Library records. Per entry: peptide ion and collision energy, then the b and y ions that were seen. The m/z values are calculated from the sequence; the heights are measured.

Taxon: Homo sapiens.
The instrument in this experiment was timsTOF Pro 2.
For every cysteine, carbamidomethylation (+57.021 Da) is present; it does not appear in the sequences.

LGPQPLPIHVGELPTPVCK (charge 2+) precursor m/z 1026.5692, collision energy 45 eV
503.265, 227 y4; 606.361, 295 b6; 701.365, 250 y6; 1000.513, 795 y9; 1052.625, 318 b10;
1099.582, 999 y10; 1236.641, 227 y11; 1238.689, 227 b12; 1446.777, 227 y13

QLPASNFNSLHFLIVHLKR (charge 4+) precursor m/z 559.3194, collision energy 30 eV
277.182, 599 y4^2; 416.298, 545 y3; 553.357, 200 y4; 581.864, 999 y9^2; 605.304, 182 b11^2;
652.425, 890 y5; 681.922, 454 y11^2; 738.944, 472 y12^2; 765.509, 454 y6; 878.593, 381 y7;
913.015, 545 y15^2; 948.534, 763 y16^2; 1025.662, 690 y8; 1162.721, 436 y9

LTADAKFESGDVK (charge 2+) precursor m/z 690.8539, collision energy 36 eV
401.203, 500 b4; 472.240, 999 b5; 505.262, 839 y5; 781.373, 357 y7; 909.468, 178 y8

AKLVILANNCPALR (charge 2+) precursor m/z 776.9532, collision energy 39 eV
200.139, 420 b2; 288.203, 140 y2; 313.223, 535 b3; 412.292, 500 b4; 456.293, 365 y4;
525.376, 395 b5; 616.324, 255 y5; 638.460, 420 b6; 709.497, 475 b7; 730.366, 285 y6;
823.540, 405 b8; 844.409, 270 y7; 915.447, 544 y8; 937.583, 55 b9; 1028.531, 999 y9;
1097.614, 115 b10; 1141.615, 664 y10; 1240.683, 70 y11; 1265.703, 50 b12; 1353.767, 200 y12;
1378.787, 165 b13

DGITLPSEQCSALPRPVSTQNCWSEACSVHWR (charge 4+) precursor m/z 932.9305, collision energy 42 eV
286.140, 210 b3; 387.187, 330 b4; 422.698, 380 y6^2; 458.216, 290 y7^2; 498.257, 659 y3;
500.271, 370 b5; 566.254, 110 y9^2; 597.324, 649 b6; 597.326, 130 y4; 684.356, 200 b7;
684.358, 280 y5; 844.388, 120 y6; 915.425, 110 y7; 1052.460, 110 y17^2; 1069.531, 430 b20^2;
1131.500, 100 y9; 1179.037, 999 y19^2; 1235.579, 539 y20^2; 1271.097, 260 y21^2; 1314.613, 450 y22^2;
1317.579, 519 y10; 1394.629, 230 y23^2; 1458.658, 100 y24^2; 1591.653, 200 y12; 1615.222, 370 y27^2;
1616.229, 260 b29^2

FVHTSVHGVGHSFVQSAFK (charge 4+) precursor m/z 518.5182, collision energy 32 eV
294.181, 850 y2; 340.192, 373 y6^2; 365.218, 439 y3; 384.203, 681 b3; 404.709, 271 b7^2;
433.219, 233 b8^2; 452.250, 458 y4; 482.754, 308 b9^2; 485.251, 476 b4; 511.264, 93 b10^2;
554.283, 411 y10^2; 572.283, 93 b5; 579.794, 355 b11^2; 580.309, 971 y5; 623.310, 504 b12^2;
632.328, 420 y12^2; 679.377, 999 y6; 700.857, 467 y13^2; 826.446, 205 y7; 844.431, 196 y16^2;
865.432, 112 b8; 913.478, 541 y8; 964.500, 93 b9; 1021.521, 187 b10; 1107.558, 112 y10